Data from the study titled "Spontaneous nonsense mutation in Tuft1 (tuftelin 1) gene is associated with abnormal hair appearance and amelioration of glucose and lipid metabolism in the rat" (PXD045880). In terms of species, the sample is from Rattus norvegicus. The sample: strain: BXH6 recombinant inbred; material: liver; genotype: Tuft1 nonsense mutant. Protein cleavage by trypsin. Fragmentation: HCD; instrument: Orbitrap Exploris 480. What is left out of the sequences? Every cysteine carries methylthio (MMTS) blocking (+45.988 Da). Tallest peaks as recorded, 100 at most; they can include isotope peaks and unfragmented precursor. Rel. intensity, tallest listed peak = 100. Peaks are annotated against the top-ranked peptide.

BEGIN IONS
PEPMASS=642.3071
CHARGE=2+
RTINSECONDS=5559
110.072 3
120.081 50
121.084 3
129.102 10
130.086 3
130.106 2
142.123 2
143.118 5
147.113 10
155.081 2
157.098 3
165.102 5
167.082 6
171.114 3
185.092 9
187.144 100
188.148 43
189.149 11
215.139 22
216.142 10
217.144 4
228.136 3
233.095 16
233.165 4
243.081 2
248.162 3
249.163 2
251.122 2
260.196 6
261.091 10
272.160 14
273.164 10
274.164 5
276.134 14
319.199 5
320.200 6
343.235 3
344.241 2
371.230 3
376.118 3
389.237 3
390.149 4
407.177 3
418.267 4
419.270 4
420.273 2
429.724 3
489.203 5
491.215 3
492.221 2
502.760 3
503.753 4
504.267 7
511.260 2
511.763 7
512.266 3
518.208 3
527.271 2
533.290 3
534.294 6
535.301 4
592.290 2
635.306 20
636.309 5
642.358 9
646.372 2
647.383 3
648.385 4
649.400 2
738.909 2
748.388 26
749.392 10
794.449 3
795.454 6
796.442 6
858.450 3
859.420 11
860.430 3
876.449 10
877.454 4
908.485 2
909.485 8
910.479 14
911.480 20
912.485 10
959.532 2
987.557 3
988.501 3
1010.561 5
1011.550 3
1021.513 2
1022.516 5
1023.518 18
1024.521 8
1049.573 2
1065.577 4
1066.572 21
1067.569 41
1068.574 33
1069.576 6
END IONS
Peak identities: 147.11 = y1; 260.20 = y2; 389.24 = y3; 504.27 = y4; 635.31 = y5; 748.39 = y6; 876.45 = y7; 1023.52 = y8; 261.09 = b2; 129.10 = y1-18; 130.09 = y1-17; 371.23 = y3-18; 859.42 = y7-17; 429.72 = y7-18^2; 503.75 = y8-17^2; 243.08 = b2-18; 390.15 = b3-18; 518.21 = b4-18; 233.10 = a2; 376.12 = internal MDE; 407.18 = internal MFQ; 489.20 = internal IMDE; 120.08 = imm F; 121.08 = imm F 13C; 130.11 = y1-18 13C; 636.31 = y5 13C; 749.39 = y6 13C; 860.43 = y7-17 13C; 877.45 = y7 13C; 1024.52 = y8 13C
Interpretation: EMFQIMDEIK
Estimated confidence: 99%
Modifications: none
Monoisotopic mass: 1282.5937 Da
Mass error: +4.6 ppm
Bonds covered: 8 of 9
Protein match: Alanine--glyoxylate aminotransferase (Agxt, P09139)
Precursor neutral mass: 1282.600 Da
Residues the ladder does not order: E1-M2